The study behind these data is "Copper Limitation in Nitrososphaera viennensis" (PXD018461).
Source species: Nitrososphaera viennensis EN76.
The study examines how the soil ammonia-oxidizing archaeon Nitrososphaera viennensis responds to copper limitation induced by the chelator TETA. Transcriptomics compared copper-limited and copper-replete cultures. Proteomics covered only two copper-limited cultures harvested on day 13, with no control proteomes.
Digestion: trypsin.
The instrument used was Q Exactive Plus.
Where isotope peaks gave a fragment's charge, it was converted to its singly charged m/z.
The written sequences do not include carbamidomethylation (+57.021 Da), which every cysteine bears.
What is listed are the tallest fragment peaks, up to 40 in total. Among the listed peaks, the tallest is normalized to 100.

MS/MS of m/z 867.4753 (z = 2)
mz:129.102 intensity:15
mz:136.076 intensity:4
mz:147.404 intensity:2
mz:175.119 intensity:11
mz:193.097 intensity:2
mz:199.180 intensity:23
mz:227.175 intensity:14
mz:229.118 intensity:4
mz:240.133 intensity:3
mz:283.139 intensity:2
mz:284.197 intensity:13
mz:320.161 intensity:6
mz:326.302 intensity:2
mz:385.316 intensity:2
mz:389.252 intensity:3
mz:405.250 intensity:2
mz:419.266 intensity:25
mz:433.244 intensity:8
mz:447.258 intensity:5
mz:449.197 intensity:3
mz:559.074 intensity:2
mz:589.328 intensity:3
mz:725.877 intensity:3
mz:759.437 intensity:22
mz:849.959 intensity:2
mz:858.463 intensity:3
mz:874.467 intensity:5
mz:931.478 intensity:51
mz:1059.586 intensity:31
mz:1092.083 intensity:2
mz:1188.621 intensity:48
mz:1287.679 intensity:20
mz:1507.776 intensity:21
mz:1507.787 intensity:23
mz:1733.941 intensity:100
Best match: LIGYVEKGDGLAETLR
Reliability: near certain
Runners-up: none in contention
Elemental formula: C77H128N20O25; Theoretical neutral mass: 1732.9359 Da; Bond coverage: 11 of 15; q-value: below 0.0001; Protein: DNA-directed RNA polymerase subunit beta (rpoB, A0A060HG39); Protein positions: 485-500; Protein's organism: Nitrososphaera viennensis; Stretches of unproven order: G10-L11, A12-E13, T14-L15
Peak identities: [(136.076, "imm. Y"), (175.119, "y1"), (199.180, "a2"), (227.175, "b2"), (229.118, "internal VE"), (284.197, "b3"), (320.161, "internal GYV"), (389.252, "y3"), (419.266, "a4"), (433.244, "internal IGYV"), (447.258, "b4"), (589.328, "y5"), (725.877, "y13++"), (759.437, "y7"), (858.463, "precursor-H2O++"), (874.467, "y8"), (931.478, "y9"), (1059.586, "y10"), (1188.621, "y11"), (1287.679, "y12"), (1507.776, "y14"), (1733.941, "precursor")]